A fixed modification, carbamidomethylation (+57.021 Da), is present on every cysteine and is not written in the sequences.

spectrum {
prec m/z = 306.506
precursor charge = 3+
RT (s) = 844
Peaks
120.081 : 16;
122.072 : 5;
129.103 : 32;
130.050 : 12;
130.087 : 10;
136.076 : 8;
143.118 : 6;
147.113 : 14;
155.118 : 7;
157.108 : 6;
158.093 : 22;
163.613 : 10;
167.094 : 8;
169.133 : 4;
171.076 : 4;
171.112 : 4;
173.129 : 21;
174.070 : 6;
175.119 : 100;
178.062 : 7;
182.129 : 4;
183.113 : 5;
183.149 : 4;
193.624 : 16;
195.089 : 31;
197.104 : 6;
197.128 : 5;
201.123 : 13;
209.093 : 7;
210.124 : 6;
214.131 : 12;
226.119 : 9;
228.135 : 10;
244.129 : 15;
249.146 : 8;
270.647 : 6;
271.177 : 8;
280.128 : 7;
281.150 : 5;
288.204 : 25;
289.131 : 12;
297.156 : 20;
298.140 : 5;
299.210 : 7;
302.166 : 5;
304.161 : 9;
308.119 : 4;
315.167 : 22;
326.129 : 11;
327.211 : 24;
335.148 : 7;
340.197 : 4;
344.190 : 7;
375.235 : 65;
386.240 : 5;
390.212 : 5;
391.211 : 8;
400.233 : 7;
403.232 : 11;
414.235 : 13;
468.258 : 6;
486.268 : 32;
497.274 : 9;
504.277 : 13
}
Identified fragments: 175.119 is y1; 288.204 is y2; 375.235 is y3; 504.277 is y4; 244.129 is b2; 315.167 is b3; 414.235 is b4; 157.108 is y1-H2O; 158.093 is y1-NH3; 271.177 is y2-NH3; 486.268 is y4-H2O; 226.119 is b2-H2O; 297.156 is b3-H2O; 298.140 is b3-NH3; 386.240 is a4; 143.118 is int(AV-CO); 171.112 is int(AV); 173.129 is int(SL-CO); 183.113 is int(SL-H2O); 201.123 is int(SL); 299.210 is int(KAV)
Peptide candidates: {"DKAVESLR": "high, 99%"}
Modified residues: none
Elemental formula: C38H68N12O14
Cleavages seen: 6 of 7
Measured neutral mass: 916.496 Da
Stretches of unproven order: D1-K2

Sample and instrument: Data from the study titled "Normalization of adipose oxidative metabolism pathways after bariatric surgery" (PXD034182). Source species: Homo sapiens. Experimental condition: material: subcutaneous abdominal adipose tissue; clinical group: morbid obesity; time: baseline (at surgery). The proteins had been digested by trypsin. The instrument in this experiment was Q Exactive HF; ions were fragmented by HCD.